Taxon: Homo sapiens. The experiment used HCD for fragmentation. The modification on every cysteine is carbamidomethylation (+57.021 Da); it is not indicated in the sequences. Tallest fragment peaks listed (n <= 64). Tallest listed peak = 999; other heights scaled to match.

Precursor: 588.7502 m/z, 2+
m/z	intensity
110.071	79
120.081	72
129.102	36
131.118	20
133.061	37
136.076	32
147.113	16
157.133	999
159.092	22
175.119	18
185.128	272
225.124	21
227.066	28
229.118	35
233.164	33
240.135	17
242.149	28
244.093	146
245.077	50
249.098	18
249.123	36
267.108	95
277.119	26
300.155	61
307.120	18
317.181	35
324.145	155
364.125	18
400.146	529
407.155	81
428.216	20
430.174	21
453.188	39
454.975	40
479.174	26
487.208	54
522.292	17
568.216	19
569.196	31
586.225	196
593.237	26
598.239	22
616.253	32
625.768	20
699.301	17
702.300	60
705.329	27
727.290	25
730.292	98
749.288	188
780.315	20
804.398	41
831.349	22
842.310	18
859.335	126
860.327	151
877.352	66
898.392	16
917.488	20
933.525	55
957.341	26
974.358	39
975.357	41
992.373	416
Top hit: AIDQYWHED
How sure: 0.99
Modified residues: none
Molecular formula: C53H69N13O18
Mass error: -2.1 ppm
Share of listed intensity explained: 79%
Bonds covered: 5 of 8
Neutral mass: 1175.486 Da
Order not shown by the fragments: A1-I2, H7-D9
Assigned peaks: 110.071 (immonium H); 136.076 (immonium Y); 157.133 (a2); 159.092 (immonium W); 185.128 (b2); 229.118 (internal ID); 244.093 (internal DQ); 245.077 (y2-H2O); 249.098 (internal HE-H2O); 267.108 (internal HE); 300.155 (b3); 324.145 (internal WH); 400.146 (y3); 407.155 (internal DQY); 428.216 (b4); 430.174 (y6-H2O^2); 453.188 (internal WHE); 487.208 (internal YWH); 568.216 (y4-H2O); 586.225 (y4); 593.237 (internal DQYW); 616.253 (internal YWHE); 749.288 (y5); 859.335 (y6-H2O); 860.327 (y6-NH3); 877.352 (y6); 974.358 (y7-H2O); 975.357 (y7-H2O+i); 992.373 (y7)